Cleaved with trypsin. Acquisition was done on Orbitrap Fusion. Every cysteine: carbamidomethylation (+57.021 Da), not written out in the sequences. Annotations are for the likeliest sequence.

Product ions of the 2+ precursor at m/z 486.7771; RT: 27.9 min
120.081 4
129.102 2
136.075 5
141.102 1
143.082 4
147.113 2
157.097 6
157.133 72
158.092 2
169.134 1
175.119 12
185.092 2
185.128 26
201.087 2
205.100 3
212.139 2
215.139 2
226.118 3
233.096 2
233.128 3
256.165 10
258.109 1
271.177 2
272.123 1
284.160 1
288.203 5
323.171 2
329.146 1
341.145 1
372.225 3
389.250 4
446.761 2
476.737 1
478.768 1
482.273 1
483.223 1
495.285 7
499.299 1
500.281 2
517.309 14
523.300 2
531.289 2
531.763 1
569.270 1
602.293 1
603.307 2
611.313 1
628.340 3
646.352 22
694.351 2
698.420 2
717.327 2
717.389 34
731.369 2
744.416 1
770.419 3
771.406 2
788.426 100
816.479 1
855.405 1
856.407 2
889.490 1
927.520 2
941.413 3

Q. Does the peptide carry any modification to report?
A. Modifications to report: none.

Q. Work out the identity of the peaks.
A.
  143.082 internal AA
  157.133 a2
  158.092 y1-NH3
  175.119 y1
  185.128 b2
  201.087 internal AE
  215.139 internal TL
  256.165 b3
  258.109 internal EQ
  271.177 y2-NH3
  272.123 internal AAE
  288.203 y2
  329.146 internal AEQ
  372.225 y3-NH3
  389.250 y3
  499.299 y4-H2O
  500.281 y4-NH3
  517.309 y4
  628.340 y5-H2O
  646.352 y5
  717.389 y6
  770.419 y7-H2O
  771.406 y7-NH3
  788.426 y7

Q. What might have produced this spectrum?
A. AIAAEQTLR
Probability: 99%

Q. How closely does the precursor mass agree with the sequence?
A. The mass error is -0.4 ppm, as the calculated m/z is 486.7773.